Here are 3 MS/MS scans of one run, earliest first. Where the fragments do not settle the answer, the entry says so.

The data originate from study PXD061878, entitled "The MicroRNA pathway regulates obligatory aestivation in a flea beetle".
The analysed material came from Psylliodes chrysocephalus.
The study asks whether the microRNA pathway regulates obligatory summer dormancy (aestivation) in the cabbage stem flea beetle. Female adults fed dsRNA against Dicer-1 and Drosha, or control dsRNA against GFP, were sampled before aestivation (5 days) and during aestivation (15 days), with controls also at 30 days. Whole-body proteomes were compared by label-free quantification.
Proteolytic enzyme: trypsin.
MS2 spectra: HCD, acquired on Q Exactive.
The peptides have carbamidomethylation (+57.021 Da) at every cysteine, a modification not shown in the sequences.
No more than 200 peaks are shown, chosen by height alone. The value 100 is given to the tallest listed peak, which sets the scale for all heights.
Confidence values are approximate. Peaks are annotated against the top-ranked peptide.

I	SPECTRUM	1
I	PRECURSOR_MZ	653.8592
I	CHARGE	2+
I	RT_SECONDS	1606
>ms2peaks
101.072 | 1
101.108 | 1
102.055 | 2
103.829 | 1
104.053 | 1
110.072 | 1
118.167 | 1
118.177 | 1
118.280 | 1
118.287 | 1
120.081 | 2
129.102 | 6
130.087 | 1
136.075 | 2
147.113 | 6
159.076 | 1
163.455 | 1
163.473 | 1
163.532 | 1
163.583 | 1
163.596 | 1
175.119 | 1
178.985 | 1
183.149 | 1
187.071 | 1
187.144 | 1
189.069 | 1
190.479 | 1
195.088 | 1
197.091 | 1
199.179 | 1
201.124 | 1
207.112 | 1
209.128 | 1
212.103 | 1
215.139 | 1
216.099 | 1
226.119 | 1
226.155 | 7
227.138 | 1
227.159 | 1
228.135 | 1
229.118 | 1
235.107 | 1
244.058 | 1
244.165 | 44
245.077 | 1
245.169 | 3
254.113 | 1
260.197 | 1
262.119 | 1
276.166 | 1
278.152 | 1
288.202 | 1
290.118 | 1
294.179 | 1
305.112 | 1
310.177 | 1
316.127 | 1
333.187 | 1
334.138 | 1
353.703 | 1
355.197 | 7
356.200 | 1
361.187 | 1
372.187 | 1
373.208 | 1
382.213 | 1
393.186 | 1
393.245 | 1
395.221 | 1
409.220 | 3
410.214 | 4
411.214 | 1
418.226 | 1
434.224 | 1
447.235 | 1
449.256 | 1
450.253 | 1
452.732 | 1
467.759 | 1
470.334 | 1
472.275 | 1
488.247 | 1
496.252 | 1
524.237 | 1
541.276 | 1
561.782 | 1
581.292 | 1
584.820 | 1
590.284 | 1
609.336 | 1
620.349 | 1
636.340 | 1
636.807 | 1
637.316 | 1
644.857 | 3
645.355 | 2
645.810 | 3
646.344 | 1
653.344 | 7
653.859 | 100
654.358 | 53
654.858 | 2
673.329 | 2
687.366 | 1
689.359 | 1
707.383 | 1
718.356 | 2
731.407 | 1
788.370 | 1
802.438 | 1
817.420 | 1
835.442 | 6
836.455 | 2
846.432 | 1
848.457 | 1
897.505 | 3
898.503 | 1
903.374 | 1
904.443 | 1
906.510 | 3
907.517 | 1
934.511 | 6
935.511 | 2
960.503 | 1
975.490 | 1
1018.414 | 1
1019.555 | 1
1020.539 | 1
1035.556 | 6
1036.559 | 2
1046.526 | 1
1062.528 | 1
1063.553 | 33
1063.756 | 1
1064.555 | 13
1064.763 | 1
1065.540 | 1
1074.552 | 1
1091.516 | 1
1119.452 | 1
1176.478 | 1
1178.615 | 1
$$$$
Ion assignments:
  147.113 y1 +K
  244.165 y2 +P
  373.208 y3 +E
  472.275 y4 +V
  687.366 y6 +SQ
  897.505 y8 +PL
  449.256 y8^2
  197.091 b2 +VN[Ammonia-loss]
  254.113 b3 +G
  410.214 b4 +R
  620.349 b6 +PL
  707.383 b7 +S
  835.442 b8 +Q
  418.226 b8^2
  934.511 b9 +V
  467.759 b9^2
  1063.553 b10 +E
  129.102 y1-18
  130.087 y1-17
  226.155 y2-18
  227.138 y2-17
  355.197 y3-18
  393.186 b4-17
  409.220 b8-18^2
  1046.526 b10-17
  226.119 a3
  906.510 a9
  1035.556 a10
  644.857 prec-18^2
  653.859 prec^2
  201.124 int. LS
  216.099 int. SQ
  228.135 int. QV
  229.118 int. VE
  101.072 imm(Q)
  101.108 imm(K)
  102.055 imm(E)
  227.159 y2-18 isotope
  245.169 y2 isotope
  356.200 y3-18 isotope
  411.214 b4 isotope
  645.355 prec-18^2 isotope
  654.358 prec^2 isotope
  654.858 prec^2 2nd isotope
  898.503 y8 isotope
  907.517 a9 isotope
  935.511 b9 isotope
  1036.559 a10 isotope
  1064.555 b10 isotope
Top hit: VN[Ammonia-loss]GRPLSQVEPK, 70%

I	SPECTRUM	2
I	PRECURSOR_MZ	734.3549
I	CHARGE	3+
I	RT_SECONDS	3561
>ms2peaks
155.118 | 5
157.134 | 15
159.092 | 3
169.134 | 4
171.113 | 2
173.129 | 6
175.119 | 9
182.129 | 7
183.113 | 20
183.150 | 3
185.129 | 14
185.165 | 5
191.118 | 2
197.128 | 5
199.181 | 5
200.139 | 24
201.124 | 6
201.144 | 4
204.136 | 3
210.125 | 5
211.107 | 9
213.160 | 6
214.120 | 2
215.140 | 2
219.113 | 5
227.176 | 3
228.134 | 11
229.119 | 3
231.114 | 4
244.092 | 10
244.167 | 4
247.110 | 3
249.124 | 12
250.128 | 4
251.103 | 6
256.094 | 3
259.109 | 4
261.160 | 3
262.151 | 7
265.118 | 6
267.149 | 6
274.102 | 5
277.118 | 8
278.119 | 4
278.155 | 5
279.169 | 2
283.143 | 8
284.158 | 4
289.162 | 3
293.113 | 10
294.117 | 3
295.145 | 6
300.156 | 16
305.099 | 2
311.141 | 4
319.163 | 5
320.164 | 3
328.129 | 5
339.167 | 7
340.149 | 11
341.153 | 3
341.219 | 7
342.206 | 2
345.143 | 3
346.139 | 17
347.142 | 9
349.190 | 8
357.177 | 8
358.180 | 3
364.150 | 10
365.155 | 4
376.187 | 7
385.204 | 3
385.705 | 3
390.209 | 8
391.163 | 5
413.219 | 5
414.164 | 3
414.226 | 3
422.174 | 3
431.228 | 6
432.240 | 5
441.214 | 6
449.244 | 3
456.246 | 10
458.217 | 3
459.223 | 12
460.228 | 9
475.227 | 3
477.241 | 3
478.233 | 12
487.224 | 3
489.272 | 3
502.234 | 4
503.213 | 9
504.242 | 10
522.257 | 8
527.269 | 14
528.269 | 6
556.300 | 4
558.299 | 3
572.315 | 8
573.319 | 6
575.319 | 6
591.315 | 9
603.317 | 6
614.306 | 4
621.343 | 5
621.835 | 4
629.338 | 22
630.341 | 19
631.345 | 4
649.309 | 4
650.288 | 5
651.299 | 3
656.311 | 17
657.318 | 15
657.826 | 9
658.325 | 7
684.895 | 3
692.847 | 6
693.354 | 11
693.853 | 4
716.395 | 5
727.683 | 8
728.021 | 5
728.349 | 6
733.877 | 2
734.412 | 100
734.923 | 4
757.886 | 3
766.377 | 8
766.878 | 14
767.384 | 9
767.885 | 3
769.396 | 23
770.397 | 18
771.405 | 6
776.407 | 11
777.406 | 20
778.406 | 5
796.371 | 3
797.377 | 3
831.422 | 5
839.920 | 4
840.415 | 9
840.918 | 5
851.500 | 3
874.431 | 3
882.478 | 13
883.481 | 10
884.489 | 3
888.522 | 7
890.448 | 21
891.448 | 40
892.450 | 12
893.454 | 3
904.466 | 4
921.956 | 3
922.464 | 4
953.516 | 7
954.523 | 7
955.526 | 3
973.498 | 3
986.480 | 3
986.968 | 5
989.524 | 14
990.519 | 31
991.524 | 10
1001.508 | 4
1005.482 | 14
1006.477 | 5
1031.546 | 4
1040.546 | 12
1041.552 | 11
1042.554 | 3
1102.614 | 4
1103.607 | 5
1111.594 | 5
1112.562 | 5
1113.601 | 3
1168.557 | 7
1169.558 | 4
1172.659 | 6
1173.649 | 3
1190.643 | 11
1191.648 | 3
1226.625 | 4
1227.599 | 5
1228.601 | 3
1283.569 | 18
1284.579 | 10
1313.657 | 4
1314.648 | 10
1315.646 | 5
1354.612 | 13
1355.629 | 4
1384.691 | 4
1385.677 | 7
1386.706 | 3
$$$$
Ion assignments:
  175.119 y1 +R
  289.162 y2 +N
  390.209 y3 +T
  527.269 y4 +H
  656.311 y5 +E
  769.396 y6 +I
  385.204 y6^2
  882.478 y7 +I
  953.516 y8 +A
  1040.546 y9 +S
  1111.594 y10 +A
  556.300 y10^2
  1226.625 y11 +D
  1313.657 y12 +S
  1384.691 y13 +A
  692.847 y13^2
  766.377 y14^2 +F
  839.920 y15^2 +F
  228.134 b2 +QV
  357.177 b3 +E
  210.125 b2-18
  211.107 b2-17
  339.167 b3-18
  340.149 b3-17
  502.234 b4-18
  503.213 b4-17
  650.288 b5-17
  796.371 b6-18
  200.139 a2
  727.683 prec-17^3
  256.094 int. ASD-18
  274.102 int. ASD
  345.143 int. ASDA
  201.144 a2 isotope
  341.153 b3-17 isotope
  358.180 b3 isotope
  385.705 y6^2 isotope
  528.269 y4 isotope
  657.318 y5 isotope
  658.325 y5 2nd isotope
  693.354 y13^2 isotope
  693.853 y13^2 2nd isotope
  728.021 prec-17^3 isotope
  728.349 prec-17^3 2nd isotope
  766.878 y14^2 isotope
  767.384 y14^2 2nd isotope
  767.885 y14^2 3rd isotope
  770.397 y6 isotope
  771.405 y6 2nd isotope
  797.377 b6-18 isotope
  840.415 y15^2 isotope
  840.918 y15^2 2nd isotope
  883.481 y7 isotope
  884.489 y7 2nd isotope
  954.523 y8 isotope
  955.526 y8 2nd isotope
  1041.552 y9 isotope
  1042.554 y9 2nd isotope
Top hit: QVEYFFASDASAIIEHTNR selected as M+3, 99%
Molecular formula: C98H144N26O32; Theoretical neutral mass: 2197.0440 Da; Protein's organism: Psylliodes chrysocephalus

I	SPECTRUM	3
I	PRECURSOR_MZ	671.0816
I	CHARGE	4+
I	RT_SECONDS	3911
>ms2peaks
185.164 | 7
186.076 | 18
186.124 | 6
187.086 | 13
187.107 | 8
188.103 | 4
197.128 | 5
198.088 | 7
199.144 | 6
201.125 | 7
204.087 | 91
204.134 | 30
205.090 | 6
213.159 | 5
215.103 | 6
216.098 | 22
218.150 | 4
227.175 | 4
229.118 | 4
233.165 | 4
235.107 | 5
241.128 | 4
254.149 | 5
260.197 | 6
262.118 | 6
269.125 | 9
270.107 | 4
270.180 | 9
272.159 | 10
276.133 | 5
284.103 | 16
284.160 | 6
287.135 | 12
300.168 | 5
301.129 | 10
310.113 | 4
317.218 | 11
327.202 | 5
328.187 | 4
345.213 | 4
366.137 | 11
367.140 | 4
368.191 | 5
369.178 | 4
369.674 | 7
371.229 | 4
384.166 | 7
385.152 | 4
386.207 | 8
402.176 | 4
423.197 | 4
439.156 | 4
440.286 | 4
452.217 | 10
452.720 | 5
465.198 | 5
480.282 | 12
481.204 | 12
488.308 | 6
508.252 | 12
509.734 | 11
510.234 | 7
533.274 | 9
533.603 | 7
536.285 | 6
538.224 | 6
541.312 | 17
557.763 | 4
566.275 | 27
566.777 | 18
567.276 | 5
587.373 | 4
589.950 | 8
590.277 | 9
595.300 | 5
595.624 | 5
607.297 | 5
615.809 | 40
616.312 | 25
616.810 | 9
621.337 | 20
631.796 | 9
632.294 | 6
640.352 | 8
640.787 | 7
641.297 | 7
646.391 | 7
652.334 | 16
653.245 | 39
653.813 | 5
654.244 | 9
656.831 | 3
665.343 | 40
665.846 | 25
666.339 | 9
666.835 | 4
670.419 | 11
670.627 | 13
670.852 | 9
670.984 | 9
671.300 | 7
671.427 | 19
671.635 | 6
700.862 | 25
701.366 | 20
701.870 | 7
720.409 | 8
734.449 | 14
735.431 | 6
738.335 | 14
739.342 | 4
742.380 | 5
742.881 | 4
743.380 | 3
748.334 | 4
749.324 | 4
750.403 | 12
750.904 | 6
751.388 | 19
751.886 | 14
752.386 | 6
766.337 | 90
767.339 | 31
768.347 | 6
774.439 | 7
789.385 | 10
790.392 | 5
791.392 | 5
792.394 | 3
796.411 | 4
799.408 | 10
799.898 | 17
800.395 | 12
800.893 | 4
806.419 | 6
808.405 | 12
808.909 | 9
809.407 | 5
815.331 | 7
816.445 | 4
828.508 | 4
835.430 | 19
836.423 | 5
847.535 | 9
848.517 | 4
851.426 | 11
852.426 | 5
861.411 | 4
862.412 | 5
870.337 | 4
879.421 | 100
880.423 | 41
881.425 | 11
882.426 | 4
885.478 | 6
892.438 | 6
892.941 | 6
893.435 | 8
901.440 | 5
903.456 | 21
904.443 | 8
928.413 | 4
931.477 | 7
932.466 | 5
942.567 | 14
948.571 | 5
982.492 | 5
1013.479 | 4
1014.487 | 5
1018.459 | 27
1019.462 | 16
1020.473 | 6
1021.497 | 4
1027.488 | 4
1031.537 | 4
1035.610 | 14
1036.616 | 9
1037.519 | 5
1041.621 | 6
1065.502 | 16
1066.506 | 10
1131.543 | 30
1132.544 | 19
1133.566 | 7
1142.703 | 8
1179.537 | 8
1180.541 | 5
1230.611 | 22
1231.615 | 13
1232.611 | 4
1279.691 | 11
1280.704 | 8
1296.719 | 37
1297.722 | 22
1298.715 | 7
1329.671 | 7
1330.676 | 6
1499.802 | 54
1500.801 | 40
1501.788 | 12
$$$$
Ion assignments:
  204.134 y2 +GK
  317.218 y3 +L
  480.282 y4 +Y
  652.334 y6 +GD
  789.385 y7 +H
  452.217 y8^2 +N
  1018.459 y9 +D
  509.734 y9^2
  1131.543 y10 +I
  566.275 y10^2
  1230.611 y11 +V
  615.809 y11^2
  1329.671 y12 +V
  665.343 y12^2
  700.862 y13^2 +A
  751.388 y14^2 +T
  808.405 y15^2 +N
  901.440 y16^2 +W
  215.103 b2 +DV
  481.204 b4 +EH
  538.224 b5 +G
  653.245 b6 +D
  766.337 b7 +I
  879.421 b8 +L
  1065.502 b9 +W
  1179.537 b10 +N
  590.277 b10^2
  186.124 y2-18
  557.763 y10-17^2
  607.297 y11-17^2
  656.831 y12-17^2
  742.380 y14-18^2
  799.408 y15-18^2
  799.898 y15-17^2
  892.438 y16-18^2
  748.334 b7-18
  861.411 b8-18
  631.796 b11-18^2
  187.107 a2
  510.234 a5
  851.426 a8
  185.164 int. VI-28
  188.103 int. NT-28
  198.088 int. NT-18
  199.144 int. VV
  201.125 int. VE-28
  213.159 int. VI
  216.098 int. NT
  227.175 int. IL
  229.118 int. VE
  254.149 int. TAV-18
  269.125 int. NTA-18
  270.180 int. AVV
  272.159 int. TAV
  287.135 int. NTA
  301.129 int. WN
  310.113 int. HGD
  328.187 int. VID
  371.229 int. TAVV
  384.166 int. WNT-18
  402.176 int. WNT
  423.197 int. VEHG
  439.156 int. EHGD
  452.720 y8^2 isotope
  566.777 y10^2 isotope
  567.276 y10^2 2nd isotope
  616.312 y11^2 isotope
  616.810 y11^2 2nd isotope
  632.294 b11-18^2 isotope
  654.244 b6 isotope
  665.846 y12^2 isotope
  701.366 y13^2 isotope
  701.870 y13^2 2nd isotope
  742.881 y14-18^2 isotope
  743.380 y14-18^2 2nd isotope
  751.886 y14^2 isotope
  752.386 y14^2 2nd isotope
  767.339 b7 isotope
  768.347 b7 2nd isotope
  790.392 y7 isotope
  800.395 y15-17^2 isotope
  800.893 y15-17^2 2nd isotope
  808.909 y15^2 isotope
  809.407 y15^2 2nd isotope
  852.426 a8 isotope
  862.412 b8-18 isotope
  880.423 b8 isotope
  881.425 b8 2nd isotope
  882.426 b8 3rd isotope
  892.941 y16-18^2 isotope
  893.435 y16-18^2 2nd isotope
  1019.462 y9 isotope
  1020.473 y9 2nd isotope
  1066.506 b9 isotope
  1132.544 y10 isotope
  1180.541 b10 isotope
  1231.615 y11 isotope
  1232.611 y11 2nd isotope
  1330.676 y12 isotope
Top hit: DVEHGDILWNTAVVIDNHGDYLGK selected as M+1, 99%
Molecular formula: C119H178N32O39; Theoretical neutral mass: 2679.2929 Da; Protein's organism: Psylliodes chrysocephalus